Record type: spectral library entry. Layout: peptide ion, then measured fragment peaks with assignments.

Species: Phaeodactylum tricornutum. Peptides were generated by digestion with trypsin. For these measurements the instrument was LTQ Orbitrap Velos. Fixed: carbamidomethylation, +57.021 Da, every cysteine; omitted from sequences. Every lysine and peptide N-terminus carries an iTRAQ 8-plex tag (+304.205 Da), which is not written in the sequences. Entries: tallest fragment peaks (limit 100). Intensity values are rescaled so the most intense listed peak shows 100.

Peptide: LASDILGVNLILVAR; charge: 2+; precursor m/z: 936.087
129.102 6
136.076 54
139.086 21
141.094 16
143.100 13
143.116 7
145.109 16
147.109 18
149.116 24
157.098 14
159.103 8
161.111 8
163.111 7
171.112 8
175.119 61 = y1
183.149 26
193.095 6
201.184 41
203.183 28
205.190 22
211.144 12
217.133 22
219.194 31
221.194 12
223.201 16
227.175 9
228.134 15
245.128 17
246.156 7 = y2
253.079 15
255.086 6
268.163 6
271.139 13 = internal GVN
274.102 6 = internal ASD
283.145 5
302.150 30
304.223 18
305.209 35
326.171 32
328.200 6 = y3-NH3
341.216 9 = internal NLI
345.225 12 = y3
351.724 14
384.223 11 = internal LGVN
387.192 7
387.238 9
390.296 18 = a1
397.207 18
404.279 49
408.267 11
418.292 89 = b1
444.252 5
451.316 27
458.308 14 = y4
475.315 49
480.281 6
489.330 23 = b2
497.309 12
500.275 9
546.393 10
552.364 17
557.287 6
574.383 42
576.359 6 = b3
610.396 10
635.401 11
674.454 6
691.390 47 = b4
701.421 6
702.441 100
781.492 7 = y7-NH3
787.529 6
788.544 7
798.510 9 = y7
804.473 14 = b5
812.474 5
815.525 74
871.539 9
883.485 6
897.599 6 = y8
917.564 10 = b6
954.608 29 = y9
974.585 15 = b7
1067.695 28 = y10
1073.645 6 = b8
1116.665 18
1117.690 7
1144.669 12
1180.776 43 = y11
1187.673 7 = b9
1295.802 12 = y12
1305.704 6
1382.828 23 = y13
1388.761 12
1453.870 54 = y14
1501.840 8
1502.817 11
1566.958 66
1652.962 6
1723.005 6
Confidence: 0.99

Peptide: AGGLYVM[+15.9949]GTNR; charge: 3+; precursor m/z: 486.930
110.071 9
136.076 69 = imm(Y)
143.102 3
145.108 5
147.109 3
149.116 3
153.109 6
157.097 14
158.081 21
159.104 10
160.088 8
161.111 20
162.094 14
163.098 18
165.119 3
175.119 12 = y1
201.183 3
203.131 4
219.194 6
221.194 4
223.201 3
235.145 4
255.084 3
289.160 3 = y2
290.197 3
297.636 9 = y5 2+
302.190 5
305.210 10 = whole tag
306.777 3
315.174 4
322.232 5
336.220 5
341.504 3
347.170 11 = y6 2+
359.559 3
376.244 4 = b1
383.722 7
388.238 3
389.241 18
389.890 11
390.204 4 = y3
396.312 4
396.699 3
428.702 9 = y7 2+
433.263 35 = b2
447.231 39 = y4
451.315 36
459.243 12
459.494 15
462.212 13
465.595 19 = precursor-CH4SO 3+
466.923 9
472.266 42
472.601 44
477.756 11
480.926 100 = precursor-H2O 3+
482.283 17
482.535 20
490.290 34 = b3
498.796 21
503.329 3
503.825 21
508.337 3
530.267 17 = y5-CH4SO
538.335 13
554.610 4
562.348 4
564.401 5
570.340 4
570.840 5
575.383 9 = a4
577.293 6
579.374 10
584.333 9
594.266 68 = y5
600.661 3
601.360 3
602.373 5
603.375 79 = b4
622.355 5
626.067 3
629.336 13 = y6-CH4SO
642.335 6
649.328 4
657.339 9
657.830 10
662.276 3
674.365 4
674.877 3
693.333 34 = y6
734.401 3
738.448 5 = a5
747.853 3
766.437 63 = b5
792.403 3 = y7-CH4SO
856.398 13 = y7
865.503 10 = b6
1021.991 3
1420.847 3
1526.132 3
Confidence: 0.99